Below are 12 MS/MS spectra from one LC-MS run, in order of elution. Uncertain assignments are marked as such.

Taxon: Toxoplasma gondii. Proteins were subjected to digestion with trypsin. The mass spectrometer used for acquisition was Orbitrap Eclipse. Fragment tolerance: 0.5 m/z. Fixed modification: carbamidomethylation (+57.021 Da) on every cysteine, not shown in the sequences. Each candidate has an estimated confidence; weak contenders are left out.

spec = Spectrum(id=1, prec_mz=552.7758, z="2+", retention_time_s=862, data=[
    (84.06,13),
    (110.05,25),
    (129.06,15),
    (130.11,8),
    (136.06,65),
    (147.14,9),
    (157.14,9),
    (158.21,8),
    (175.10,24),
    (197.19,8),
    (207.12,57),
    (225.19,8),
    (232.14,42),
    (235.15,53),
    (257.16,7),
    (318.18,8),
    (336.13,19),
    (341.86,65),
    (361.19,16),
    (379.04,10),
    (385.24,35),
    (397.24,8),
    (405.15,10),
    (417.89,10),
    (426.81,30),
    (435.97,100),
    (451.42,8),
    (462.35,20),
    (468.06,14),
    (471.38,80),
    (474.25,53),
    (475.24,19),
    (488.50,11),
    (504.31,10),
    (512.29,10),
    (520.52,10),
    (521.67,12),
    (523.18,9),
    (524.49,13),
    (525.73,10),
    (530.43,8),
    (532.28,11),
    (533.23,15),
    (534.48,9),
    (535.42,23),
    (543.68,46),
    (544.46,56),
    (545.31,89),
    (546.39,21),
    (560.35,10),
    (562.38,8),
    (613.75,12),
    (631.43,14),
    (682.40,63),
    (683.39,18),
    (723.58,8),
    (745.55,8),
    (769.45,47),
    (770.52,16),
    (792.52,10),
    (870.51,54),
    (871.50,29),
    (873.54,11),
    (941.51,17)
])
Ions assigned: 175.10 is y1, 232.14 is y2, 361.19 is y3, 474.25 is y4, 545.31 is y5, 682.40 is y6, 341.86 is y6^2, 769.45 is y7, 385.24 is y7^2, 870.51 is y8, 435.97 is y8^2, 941.51 is y9, 471.38 is y9^2, 235.15 is b2, 336.13 is b3, 560.35 is b5, 631.43 is b6, 873.54 is b8, 157.14 is y1-18, 318.18 is b3-18, 405.15 is b4-18, 207.12 is a2, 532.28 is a5, 543.68 is parent-18^2, 110.05 is imm. H, 475.24 is y4+i, 546.39 is y5+i, 683.39 is y6+i, 770.52 is y7+i, 871.50 is y8+i
Call: YATSHALEGR
Confidence in the match: very strong, 99%
Close rivals: -
Modified residues: none
Bond coverage: 9 of 9
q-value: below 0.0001
Protein: Uncharacterized protein (TGME49_227000, S8F125)

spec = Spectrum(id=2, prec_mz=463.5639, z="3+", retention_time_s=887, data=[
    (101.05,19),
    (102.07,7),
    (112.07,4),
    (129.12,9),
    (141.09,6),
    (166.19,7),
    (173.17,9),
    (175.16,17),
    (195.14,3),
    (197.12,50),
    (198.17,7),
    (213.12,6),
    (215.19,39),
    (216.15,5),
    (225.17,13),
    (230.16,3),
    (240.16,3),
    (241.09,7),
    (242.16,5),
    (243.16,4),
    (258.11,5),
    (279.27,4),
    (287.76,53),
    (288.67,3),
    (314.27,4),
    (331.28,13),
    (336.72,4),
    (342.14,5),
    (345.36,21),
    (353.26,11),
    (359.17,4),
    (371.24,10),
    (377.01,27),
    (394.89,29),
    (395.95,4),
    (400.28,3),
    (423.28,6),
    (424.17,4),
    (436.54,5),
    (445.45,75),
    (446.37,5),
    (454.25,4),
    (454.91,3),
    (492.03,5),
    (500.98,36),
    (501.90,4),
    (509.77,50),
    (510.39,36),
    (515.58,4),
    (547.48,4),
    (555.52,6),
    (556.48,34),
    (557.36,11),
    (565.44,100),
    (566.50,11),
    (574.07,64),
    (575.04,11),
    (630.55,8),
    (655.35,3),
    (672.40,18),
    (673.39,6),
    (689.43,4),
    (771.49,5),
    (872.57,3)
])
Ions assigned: 175.16 is y1, 331.28 is y2, 287.76 is y4^2, 689.43 is y5, 345.36 is y5^2, 394.89 is y6^2, 445.45 is y7^2, 509.77 is y8^2, 574.07 is y9^2, 630.55 is y10^2, 371.24 is b3, 314.27 is y2-17, 225.17 is b2-18, 353.26 is b3-18, 215.19 is a2, 672.40 is y5-17 or a6
Call: ELQETVDNERR
Confidence in the match: very strong, 99%
Close rivals: -
Modified residues: none
Bond coverage: 9 of 10
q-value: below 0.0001
Protein: Uncharacterized protein (TGME49_222350, S8GJP0)

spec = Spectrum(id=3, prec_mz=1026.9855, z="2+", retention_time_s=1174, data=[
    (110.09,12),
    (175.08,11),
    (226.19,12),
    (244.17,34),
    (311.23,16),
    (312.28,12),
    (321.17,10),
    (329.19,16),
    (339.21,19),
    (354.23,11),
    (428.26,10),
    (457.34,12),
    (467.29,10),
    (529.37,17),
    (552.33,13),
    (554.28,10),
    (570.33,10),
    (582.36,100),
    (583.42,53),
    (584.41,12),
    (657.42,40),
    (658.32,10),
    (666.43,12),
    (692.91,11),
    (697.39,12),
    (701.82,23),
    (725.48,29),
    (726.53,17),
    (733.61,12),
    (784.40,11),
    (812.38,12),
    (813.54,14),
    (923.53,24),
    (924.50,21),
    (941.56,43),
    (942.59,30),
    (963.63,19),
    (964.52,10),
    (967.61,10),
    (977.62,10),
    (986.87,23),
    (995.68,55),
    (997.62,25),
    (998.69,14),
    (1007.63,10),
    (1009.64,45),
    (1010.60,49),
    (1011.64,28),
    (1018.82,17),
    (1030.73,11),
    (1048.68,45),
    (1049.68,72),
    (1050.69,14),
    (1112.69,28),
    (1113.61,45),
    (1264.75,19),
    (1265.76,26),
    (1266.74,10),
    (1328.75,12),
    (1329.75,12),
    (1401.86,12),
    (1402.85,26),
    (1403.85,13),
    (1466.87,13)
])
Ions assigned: 244.17 is y2, 428.26 is y4, 582.36 is y6, 1112.69 is y12, 1328.75 is y14, 733.61 is y15^2, 725.48 is b8, 812.38 is b9, 941.56 is b10, 813.54 is b18^2, 226.19 is y2-18, 467.29 is y5-18, 997.62 is y11-18, 457.34 is b6-18, 570.33 is b7-18, 923.53 is b10-18, 697.39 is a8, 1010.60 is a11, 110.09 is imm. H, 726.53 is b8+i, 942.59 is b10+i, 1329.75 is y14+i
Call: GASTASLHSEPGAASM[+15.9949]PGPSPK
Confidence in the match: strong, 90%
Close rivals: -
Modified residues: oxidation on M16
Bond coverage: 7 of 21
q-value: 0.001
Protein: Uncharacterized protein (TGME49_240060, A0A125YYK6)

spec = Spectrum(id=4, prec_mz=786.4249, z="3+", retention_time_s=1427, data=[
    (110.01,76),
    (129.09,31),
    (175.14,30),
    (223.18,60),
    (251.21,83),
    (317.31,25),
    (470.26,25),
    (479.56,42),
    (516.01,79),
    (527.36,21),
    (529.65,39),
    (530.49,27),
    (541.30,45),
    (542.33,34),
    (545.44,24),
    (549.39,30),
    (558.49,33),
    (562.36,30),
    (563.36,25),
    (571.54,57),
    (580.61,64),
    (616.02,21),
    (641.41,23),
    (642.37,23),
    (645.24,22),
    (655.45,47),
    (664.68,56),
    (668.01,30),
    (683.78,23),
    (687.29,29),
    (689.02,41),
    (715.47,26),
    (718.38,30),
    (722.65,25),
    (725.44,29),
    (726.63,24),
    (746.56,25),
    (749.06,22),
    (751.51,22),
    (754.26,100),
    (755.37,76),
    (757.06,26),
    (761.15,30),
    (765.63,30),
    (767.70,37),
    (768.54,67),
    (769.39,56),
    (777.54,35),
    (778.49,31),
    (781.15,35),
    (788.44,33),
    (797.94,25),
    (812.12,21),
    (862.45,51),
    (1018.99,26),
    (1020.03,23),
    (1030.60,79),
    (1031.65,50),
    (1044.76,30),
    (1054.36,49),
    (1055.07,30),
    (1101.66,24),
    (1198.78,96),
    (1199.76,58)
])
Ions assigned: 718.38 is y7, 862.45 is y9, 1030.60 is y11, 516.01 is y11^2, 1101.66 is y12, 1198.78 is y13, 797.94 is y17^2, 1018.99 is y21^2, 1054.36 is y22^2, 251.21 is b2, 479.56 is b9^2, 580.61 is b11^2, 664.68 is b13^2, 129.09 is y1-18, 545.44 is b5-18, 746.56 is b7-17, 223.18 is a2, 110.01 is imm. H, 1031.65 is y11+i, 1199.76 is y13+i
Call: HLALKEAGHTTPAPAGSATQAVTK
Confidence in the match: very strong, 99%
Close rivals: -
Modified residues: none
Bond coverage: 9 of 23
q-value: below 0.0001
Protein: Transmembrane protein (TGME49_311230, A0A125YPQ0)

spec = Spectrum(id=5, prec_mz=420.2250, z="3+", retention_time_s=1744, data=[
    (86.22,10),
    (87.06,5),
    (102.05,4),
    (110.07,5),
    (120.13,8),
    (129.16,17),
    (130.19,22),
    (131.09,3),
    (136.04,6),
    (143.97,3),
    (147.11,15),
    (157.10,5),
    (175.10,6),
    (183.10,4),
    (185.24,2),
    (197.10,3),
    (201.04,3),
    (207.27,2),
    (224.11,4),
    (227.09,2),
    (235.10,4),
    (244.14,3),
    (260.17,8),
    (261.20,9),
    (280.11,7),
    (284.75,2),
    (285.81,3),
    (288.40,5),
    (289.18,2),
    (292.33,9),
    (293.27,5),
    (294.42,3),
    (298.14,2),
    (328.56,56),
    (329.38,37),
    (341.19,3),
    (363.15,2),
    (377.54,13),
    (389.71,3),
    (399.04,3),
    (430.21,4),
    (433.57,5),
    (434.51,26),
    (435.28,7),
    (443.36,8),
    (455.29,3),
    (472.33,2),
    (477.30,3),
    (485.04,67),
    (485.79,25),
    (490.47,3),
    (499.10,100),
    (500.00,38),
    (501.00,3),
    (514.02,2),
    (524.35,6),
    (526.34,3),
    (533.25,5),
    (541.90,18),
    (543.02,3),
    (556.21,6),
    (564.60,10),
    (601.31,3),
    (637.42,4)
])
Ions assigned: 175.10 is y1, 485.04 is b4, 499.10 is b9^2, 86.22 is imm. L/I
Call: EQARGDIRASR
Confidence in the match: very weak, 35%
Close rivals: -

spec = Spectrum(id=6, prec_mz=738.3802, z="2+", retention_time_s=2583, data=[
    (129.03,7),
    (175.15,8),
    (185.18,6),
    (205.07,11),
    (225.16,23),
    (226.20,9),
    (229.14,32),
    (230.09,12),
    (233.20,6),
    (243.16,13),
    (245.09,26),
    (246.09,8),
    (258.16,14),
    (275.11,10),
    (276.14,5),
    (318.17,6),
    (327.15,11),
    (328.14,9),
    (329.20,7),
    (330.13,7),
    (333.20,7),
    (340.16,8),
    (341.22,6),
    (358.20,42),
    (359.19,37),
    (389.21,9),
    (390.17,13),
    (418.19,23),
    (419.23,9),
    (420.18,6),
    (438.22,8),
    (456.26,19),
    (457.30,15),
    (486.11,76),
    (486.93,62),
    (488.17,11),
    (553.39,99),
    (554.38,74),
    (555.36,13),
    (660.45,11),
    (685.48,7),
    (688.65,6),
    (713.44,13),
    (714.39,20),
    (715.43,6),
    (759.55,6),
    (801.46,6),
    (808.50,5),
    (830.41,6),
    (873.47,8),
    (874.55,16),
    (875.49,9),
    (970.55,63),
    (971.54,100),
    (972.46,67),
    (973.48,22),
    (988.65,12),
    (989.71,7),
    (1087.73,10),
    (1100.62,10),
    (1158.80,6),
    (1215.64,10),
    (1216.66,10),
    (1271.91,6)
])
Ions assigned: 275.11 is y2, 660.45 is y6, 759.55 is y7, 874.55 is y8, 988.65 is y9, 1087.73 is y10, 1158.80 is y11, 205.07 is b2, 318.17 is b3, 389.21 is b4, 129.03 is y1-18, 258.16 is y2-17, 875.49 is y8+i, 989.71 is y9+i
Call: GM[+15.9949]LAVNDVSGLQQK
Confidence in the match: very strong, 98%
Close rivals: -
Modified residues: oxidation on M2
Bond coverage: 8 of 13
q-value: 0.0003
Protein: rRNA-processing protein EBP2 (TGME49_246730, S8ERP6)

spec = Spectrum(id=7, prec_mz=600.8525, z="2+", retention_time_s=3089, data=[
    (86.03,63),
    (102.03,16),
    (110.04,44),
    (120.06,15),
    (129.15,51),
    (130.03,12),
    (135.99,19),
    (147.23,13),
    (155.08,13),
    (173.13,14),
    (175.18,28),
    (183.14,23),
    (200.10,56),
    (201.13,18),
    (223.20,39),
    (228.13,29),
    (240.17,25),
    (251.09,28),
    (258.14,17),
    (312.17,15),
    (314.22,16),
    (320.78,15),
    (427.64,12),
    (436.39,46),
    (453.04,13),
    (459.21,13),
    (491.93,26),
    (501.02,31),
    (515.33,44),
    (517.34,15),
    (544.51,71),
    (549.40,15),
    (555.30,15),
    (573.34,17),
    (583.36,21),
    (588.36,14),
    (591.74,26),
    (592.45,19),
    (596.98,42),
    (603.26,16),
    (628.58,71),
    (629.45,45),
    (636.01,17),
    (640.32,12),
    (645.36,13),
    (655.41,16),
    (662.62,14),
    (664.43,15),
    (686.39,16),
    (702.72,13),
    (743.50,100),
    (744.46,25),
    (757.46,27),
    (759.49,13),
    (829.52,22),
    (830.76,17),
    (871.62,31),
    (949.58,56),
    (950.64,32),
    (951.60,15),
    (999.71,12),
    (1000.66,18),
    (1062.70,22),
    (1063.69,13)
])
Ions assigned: 175.18 is y1, 515.33 is y5, 628.58 is y6, 743.50 is y7, 871.62 is y8, 436.39 is y8^2, 1000.66 is y9, 501.02 is y9^2, 544.51 is y10^2, 573.34 is b5, 686.39 is b6, 183.14 is b2-18, 312.17 is b3-18, 555.30 is b5-18, 173.13 is a2, 744.46 is y7+i
Call: LSEKDLGAVLR
Confidence in the match: very strong, 99%
Close rivals: -
Modified residues: none
Bond coverage: 7 of 10
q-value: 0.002
Protein: Zinc finger protein (TGME49_201220, A0A125YV87)

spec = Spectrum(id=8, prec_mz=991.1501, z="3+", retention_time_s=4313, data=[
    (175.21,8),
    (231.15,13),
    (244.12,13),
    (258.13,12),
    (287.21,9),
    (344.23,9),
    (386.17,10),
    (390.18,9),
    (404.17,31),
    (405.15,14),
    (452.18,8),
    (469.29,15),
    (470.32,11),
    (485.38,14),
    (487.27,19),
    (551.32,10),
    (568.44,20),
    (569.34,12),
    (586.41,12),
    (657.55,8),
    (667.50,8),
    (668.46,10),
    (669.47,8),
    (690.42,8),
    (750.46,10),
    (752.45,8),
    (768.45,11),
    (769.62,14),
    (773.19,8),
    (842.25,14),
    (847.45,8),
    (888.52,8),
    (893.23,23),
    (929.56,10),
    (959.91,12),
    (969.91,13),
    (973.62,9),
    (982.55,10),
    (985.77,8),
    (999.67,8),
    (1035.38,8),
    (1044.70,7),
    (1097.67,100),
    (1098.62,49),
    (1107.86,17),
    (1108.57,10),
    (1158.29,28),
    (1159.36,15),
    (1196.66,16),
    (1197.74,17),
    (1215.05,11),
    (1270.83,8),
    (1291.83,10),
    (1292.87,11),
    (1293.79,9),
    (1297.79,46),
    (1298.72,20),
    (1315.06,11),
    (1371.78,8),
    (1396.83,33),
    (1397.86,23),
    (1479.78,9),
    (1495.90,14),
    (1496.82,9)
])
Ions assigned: 175.21 is y1, 452.18 is y7^2, 842.25 is y15^2, 999.67 is y18^2, 1107.86 is y20^2, 1158.29 is y21^2, 1215.05 is y22^2, 1315.06 is y24^2, 231.15 is b2, 344.23 is b3, 1035.38 is b20^2
Call: TEIAELTTDEADSGELHSLGEEELVKR
Confidence in the match: very strong, 99%
Close rivals: -
Modified residues: none
Bond coverage: 9 of 26
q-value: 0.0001
Protein: Uncharacterized protein (TGME49_223750, S8EU13)

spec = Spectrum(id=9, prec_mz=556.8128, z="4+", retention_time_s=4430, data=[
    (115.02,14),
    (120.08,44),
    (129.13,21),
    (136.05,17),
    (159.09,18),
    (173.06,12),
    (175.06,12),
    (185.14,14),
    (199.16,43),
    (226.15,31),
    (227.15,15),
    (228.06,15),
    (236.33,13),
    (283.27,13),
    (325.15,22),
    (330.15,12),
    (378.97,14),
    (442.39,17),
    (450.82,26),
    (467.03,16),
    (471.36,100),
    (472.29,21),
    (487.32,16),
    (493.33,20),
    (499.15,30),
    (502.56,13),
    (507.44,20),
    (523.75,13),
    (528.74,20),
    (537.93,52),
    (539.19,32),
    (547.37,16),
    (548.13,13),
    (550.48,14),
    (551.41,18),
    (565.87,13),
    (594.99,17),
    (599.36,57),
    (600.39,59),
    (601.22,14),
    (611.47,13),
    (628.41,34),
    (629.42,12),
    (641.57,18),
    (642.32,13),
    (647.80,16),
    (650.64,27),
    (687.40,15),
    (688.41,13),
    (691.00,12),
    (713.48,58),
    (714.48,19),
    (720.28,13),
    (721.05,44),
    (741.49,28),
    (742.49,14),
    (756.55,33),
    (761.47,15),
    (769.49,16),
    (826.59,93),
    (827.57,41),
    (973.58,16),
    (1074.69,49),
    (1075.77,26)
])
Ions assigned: 471.36 is y4, 600.39 is y5, 713.48 is y6, 185.14 is b2, 973.58 is b9, 487.32 is b9^2, 1074.69 is b10, 537.93 is b10^2, 650.64 is b12^2, 756.55 is b14^2, 641.57 is b12-18^2, 691.00 is b13-18^2 or y12-18^2, 826.59 is y7 or b8, 120.08 is imm. F, 472.29 is y4+i, 601.22 is y5+i, 714.48 is y6+i, 1075.77 is b10+i
Call: ALM[+15.9949]RPVAAFTPQVLIEPAQR
Confidence in the match: strong, 90%
Close rivals: -
Modified residues: oxidation on M3
Bond coverage: 7 of 19
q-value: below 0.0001
Protein: Uncharacterized protein (TGME49_295420, A0A125YIK6)

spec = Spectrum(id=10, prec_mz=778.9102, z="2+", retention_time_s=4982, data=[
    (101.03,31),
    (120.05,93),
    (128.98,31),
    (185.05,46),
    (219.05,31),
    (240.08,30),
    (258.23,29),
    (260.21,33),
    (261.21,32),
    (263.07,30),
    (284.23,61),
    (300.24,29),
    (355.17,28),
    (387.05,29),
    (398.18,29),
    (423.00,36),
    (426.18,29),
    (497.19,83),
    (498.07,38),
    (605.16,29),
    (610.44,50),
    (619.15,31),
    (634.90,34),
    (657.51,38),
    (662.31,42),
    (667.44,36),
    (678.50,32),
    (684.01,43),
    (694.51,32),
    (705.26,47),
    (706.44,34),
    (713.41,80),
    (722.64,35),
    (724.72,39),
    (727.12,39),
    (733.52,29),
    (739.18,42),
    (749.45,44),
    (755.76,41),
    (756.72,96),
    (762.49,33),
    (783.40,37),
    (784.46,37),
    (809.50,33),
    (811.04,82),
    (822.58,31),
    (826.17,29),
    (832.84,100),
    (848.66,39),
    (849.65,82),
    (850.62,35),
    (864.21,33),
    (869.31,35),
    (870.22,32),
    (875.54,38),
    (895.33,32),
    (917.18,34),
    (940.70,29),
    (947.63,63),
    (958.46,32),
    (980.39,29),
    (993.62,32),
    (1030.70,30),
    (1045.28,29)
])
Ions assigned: 947.63 is y8, 284.23 is b3, 355.17 is b4, 426.18 is b5, 497.19 is b6, 610.44 is b7, 809.50 is b9, 993.62 is b11, 185.05 is a2, 398.18 is a5
Call: DPAAAAIQALALEM[+15.9949]R
Confidence in the match: strong, 90%
Close rivals: -
Modified residues: oxidation on M14
Bond coverage: 7 of 14
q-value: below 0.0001
Protein: Uncharacterized protein (TGME49_246950, A0A125YMK0)

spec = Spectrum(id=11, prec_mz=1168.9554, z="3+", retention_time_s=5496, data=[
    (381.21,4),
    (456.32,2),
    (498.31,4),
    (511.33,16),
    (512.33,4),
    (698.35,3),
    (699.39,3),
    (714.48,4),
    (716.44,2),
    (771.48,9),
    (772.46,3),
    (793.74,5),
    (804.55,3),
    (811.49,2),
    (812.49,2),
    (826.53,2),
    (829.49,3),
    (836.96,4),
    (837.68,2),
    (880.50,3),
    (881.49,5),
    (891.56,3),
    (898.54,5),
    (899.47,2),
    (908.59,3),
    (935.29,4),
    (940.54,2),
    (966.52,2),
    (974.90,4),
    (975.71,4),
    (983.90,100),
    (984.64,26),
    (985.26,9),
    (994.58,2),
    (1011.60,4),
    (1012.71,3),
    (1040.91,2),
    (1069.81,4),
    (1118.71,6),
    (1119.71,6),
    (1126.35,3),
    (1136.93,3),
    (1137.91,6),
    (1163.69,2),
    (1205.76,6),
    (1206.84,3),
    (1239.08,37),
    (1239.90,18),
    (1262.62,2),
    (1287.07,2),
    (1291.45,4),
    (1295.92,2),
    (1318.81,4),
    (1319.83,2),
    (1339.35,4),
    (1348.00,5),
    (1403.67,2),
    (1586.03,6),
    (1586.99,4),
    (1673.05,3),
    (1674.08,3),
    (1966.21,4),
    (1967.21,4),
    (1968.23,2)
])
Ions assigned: 714.48 is y8, 771.48 is y9, 908.59 is y10, 511.33 is y11^2, 1118.71 is y12, 1205.76 is y13, 1318.81 is y14, 1586.03 is y17, 1673.05 is y18, 935.29 is y20^2, 1966.21 is y21, 983.90 is y21^2, 1069.81 is y23^2, 1126.35 is y24^2, 1239.08 is y27^2, 829.49 is b9, 891.56 is y10-17, 498.31 is b5-18, 811.49 is b9-18, 812.49 is b9-17, 898.54 is b10-18, 1011.60 is b11-18, 772.46 is y9+i, 1206.84 is y13+i, 1319.83 is y14+i, 1586.99 is y17+i, 1674.08 is y18+i, 1967.21 is y21+i
Call: LSLSDANGASIPGALGDPPVSPAVLSPLHGPAGAVSGR
Confidence in the match: strong, 90%
Close rivals: -
Modified residues: none
Bond coverage: 15 of 37
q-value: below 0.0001
Protein: Myosin J (TGME49_257470, A0A125YHI7)

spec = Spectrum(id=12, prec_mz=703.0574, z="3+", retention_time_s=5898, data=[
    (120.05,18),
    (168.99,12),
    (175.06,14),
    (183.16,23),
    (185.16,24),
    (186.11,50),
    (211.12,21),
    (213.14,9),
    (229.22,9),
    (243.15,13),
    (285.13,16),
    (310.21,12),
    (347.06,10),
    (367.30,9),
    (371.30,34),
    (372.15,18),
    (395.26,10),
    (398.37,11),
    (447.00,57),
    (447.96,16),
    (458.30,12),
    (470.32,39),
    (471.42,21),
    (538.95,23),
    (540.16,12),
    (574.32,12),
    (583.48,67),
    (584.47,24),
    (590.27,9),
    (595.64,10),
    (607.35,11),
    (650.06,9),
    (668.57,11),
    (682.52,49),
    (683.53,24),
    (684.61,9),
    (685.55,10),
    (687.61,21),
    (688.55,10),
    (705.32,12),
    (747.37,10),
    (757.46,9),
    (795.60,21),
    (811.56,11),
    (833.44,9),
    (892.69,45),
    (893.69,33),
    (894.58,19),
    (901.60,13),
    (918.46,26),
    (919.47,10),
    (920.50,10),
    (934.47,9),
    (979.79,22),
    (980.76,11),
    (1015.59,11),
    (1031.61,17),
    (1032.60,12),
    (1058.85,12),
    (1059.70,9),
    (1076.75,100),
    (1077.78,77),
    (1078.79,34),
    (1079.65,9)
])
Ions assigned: 175.06 is y1, 371.30 is y3, 470.32 is y4, 583.48 is y5, 682.52 is y6, 795.60 is y7, 398.37 is y7^2, 892.69 is y8, 447.00 is y8^2, 979.79 is y9, 1076.75 is y10, 538.95 is y10^2, 595.64 is y11^2, 186.11 is b2, 285.13 is b3, 918.46 is b9, 1031.61 is b10, 584.47 is y5+i, 683.53 is y6+i, 919.47 is b9+i, 980.76 is y9+i, 1032.60 is b10+i, 1077.78 is y10+i
Call: ANVSSLDCALPSPLVLVPVR
Confidence in the match: very strong, 99%
Close rivals: -
Modified residues: only the fixed ones
Bond coverage: 12 of 19
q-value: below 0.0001
Protein: ALG11 mannosyltransferase N-terminal domain-containing protein (TGME49_246982, S8EV72)